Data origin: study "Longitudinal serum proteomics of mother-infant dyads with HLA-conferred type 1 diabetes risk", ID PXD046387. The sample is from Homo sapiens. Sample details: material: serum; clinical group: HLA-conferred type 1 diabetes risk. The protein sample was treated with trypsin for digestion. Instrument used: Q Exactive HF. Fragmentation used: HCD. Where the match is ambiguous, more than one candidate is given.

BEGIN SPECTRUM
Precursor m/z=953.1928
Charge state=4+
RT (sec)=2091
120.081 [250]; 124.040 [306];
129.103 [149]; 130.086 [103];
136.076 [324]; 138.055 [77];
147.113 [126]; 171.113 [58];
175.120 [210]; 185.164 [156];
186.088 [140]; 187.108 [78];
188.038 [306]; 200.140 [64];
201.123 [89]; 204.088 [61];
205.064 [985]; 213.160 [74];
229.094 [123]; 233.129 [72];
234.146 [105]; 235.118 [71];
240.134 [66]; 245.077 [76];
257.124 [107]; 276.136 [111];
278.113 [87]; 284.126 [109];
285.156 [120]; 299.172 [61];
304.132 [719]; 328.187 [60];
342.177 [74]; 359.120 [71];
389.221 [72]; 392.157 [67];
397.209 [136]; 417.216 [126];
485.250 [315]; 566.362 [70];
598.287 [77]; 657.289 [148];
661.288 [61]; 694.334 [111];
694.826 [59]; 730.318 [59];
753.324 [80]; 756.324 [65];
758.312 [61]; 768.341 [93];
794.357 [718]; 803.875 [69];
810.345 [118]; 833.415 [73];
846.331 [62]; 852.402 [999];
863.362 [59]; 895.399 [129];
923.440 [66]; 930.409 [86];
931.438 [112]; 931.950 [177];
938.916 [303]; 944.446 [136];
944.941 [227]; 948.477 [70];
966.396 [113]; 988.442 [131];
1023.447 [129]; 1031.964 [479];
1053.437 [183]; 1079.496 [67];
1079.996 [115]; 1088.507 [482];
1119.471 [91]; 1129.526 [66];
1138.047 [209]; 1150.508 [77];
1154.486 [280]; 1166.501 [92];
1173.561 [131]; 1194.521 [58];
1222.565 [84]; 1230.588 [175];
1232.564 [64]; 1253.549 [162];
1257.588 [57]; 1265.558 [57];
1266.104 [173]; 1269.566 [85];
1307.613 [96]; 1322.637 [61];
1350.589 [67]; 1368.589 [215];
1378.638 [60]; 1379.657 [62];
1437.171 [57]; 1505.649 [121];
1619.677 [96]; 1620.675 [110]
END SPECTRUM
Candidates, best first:
1. GM[Oxidation]VLDENYNNLANAVISVSGINHDVTSGDHGDYFR (0.99)
Modified residues: oxidation on M2
Molecular formula: C162H245N47O58S
Calculated monoisotopic mass: 3808.7387 Da
Precursor error: +0.9 ppm
Cleavages seen: 26 of 34
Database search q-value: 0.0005
Protein: Carboxypeptidase N catalytic chain (CPN1, P15169)
Protein's organism: Homo sapiens
Neutral mass: 3808.742 Da
Stretches of unproven order: G1-M2, D5-E6, N7-N9, G20-I21, G28-D29, G31-D32, Y33-F34
Assigned peaks: 120.08 [imm. F], 136.08 [imm. Y], 171.11 [int AV], 175.12 [y1], 185.16 [int VL-CO], 186.09 [int AN], 187.11 [int SV], 201.12 [int IS], 205.06 [b2], 213.16 [int VL], 229.09 [int NN], 240.13 [b3-CH4SO], 245.08 [int DE], 257.12 [int ANA], 276.14 [a3], 278.11 [int NY], 285.16 [int NAV], 299.17 [int NLA], 304.13 [b3], 328.19 [int VLD], 342.18 [int NNL], 359.12 [int DEN], 389.22 [a4], 392.16 [int NYN], 417.22 [b4], 485.25 [y3], 657.29 [y5], 661.29 [b6], 753.32 [y13^2], 758.31 [b7-NH3], 794.36 [y6], 810.35 [y14^2], 895.40 [y16^2], 930.41 [y17-NH3^2], 938.92 [y17^2], 966.40 [y8], 988.44 [y18^2], 1023.45 [y19-NH3^2], 1031.96 [y19^2], 1053.44 [y9], 1079.50 [y20-H2O^2], 1080.00 [y20-NH3^2], 1088.51 [y20^2], 1129.53 [y21-NH3^2], 1138.05 [y21^2], 1154.49 [y10], 1166.50 [b10], 1173.56 [y22^2], 1230.59 [y23^2], 1253.55 [y11], 1257.59 [y24-NH3^2], 1266.10 [y24^2], 1322.64 [y25^2], 1350.59 [b12], 1368.59 [y12], 1379.66 [y26^2], 1505.65 [y13], 1619.68 [y14], 1620.68 [y14 isotope]